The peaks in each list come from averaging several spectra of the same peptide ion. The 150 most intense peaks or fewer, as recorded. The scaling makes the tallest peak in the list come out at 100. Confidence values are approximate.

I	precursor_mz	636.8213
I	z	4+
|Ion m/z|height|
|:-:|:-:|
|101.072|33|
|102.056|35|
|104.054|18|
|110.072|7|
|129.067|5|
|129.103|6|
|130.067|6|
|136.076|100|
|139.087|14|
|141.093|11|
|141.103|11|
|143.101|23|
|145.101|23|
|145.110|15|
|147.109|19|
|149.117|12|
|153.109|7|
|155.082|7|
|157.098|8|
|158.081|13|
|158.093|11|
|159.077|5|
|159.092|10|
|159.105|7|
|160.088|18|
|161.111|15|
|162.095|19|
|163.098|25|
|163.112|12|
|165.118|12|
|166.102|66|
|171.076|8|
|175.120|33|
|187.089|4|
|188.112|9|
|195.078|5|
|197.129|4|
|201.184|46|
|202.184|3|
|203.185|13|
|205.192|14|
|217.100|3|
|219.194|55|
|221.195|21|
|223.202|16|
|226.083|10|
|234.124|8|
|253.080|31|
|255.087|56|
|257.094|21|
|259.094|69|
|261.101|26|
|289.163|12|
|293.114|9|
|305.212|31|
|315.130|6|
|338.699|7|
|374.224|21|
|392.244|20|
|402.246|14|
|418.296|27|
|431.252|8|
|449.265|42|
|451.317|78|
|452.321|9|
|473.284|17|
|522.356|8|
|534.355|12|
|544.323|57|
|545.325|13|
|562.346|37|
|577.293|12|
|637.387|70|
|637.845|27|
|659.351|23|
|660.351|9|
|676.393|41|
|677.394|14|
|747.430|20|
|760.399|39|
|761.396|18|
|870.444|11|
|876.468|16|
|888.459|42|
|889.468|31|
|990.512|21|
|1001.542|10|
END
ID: [+304.2054]-SGLNAENYENFIQTDAAINR (99%)
Modifications: an iTRAQ 8-plex tag on the N-terminus; Calculated mass: 2543.2559 Da; Intensity explained: 42%; From protein: Periplasmic serine endoprotease DegP (degP, P0C0V0); Residues: 214-233
Ion assignments:
| m/z | ion |
|---|---|
| 101.072 | imm. Q |
| 102.056 | imm. E |
| 136.076 | imm. Y |
| 158.093 | y1-17 |
| 175.120 | y1 |
| 289.163 | y2 |
| 305.212 | tag ion |
| 315.130 | internal NAE |
| 392.244 | b1 |
| 402.246 | y3 |
| 431.252 | b2-18 |
| 449.265 | b2 |
| 473.284 | y4 |
| 534.355 | a3 |
| 544.323 | y5 |
| 545.325 | y5 13C |
| 562.346 | b3 |
| 659.351 | y6 |
| 660.351 | y6 13C |
| 676.393 | b4 |
| 677.394 | b4 13C |
| 747.430 | b5 |
| 760.399 | y7 |
| 761.396 | y7 13C |
| 870.444 | y8-18 |
| 876.468 | b6 |
| 888.459 | y8 |
| 889.468 | y8 13C |
| 990.512 | b7 |
| 1001.542 | y9 |

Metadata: organism=Escherichia coli. Fragment ions were generated by HCD.